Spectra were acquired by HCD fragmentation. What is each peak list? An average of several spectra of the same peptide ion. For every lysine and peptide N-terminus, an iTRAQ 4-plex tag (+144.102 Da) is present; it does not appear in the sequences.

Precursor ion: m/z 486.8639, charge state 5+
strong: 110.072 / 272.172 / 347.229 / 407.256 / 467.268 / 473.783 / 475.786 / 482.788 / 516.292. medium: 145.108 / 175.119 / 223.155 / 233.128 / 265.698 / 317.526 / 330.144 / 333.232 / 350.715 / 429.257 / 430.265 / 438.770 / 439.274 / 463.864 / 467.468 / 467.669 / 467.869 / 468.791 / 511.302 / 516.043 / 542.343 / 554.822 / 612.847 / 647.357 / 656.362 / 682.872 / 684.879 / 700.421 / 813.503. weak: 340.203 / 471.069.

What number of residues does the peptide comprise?
A total of 17 residues.

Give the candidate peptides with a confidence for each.
LKYPSSPYSAHISKS[Phospho]PR (fairly confident, 85%) or LKYPSSPYSAHIS[Phospho]KSPR (doubtful, 10%)

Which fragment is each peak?
175.12: y1; 272.17: y2; 265.70: b2^2; 347.23: b3^2; 439.27: b5^2; 482.79: b6^2; 612.85: b8^2; 656.36: b9^2; 700.42: y5-H3PO4; 350.72: y5-H3PO4^2; 813.50: y6-H3PO4; 407.26: y6-H3PO4^2; 475.79: y7-H3PO4^2; 511.30: y8-H3PO4^2; 554.82: y9-H3PO4^2; 684.88: y11-H3PO4^2; 430.27: b5-H2O^2; 473.78: b6-H2O^2; 647.36: b9-H2O^2; 682.87: b10-H2O^2; 467.27: precursor-H3PO4^5; 110.07: imm. H; 145.11: intact tag; 467.47: precursor-H3PO4^5 iso1; 467.67: precursor-H3PO4^5 iso2; 467.87: precursor-H3PO4^5 iso3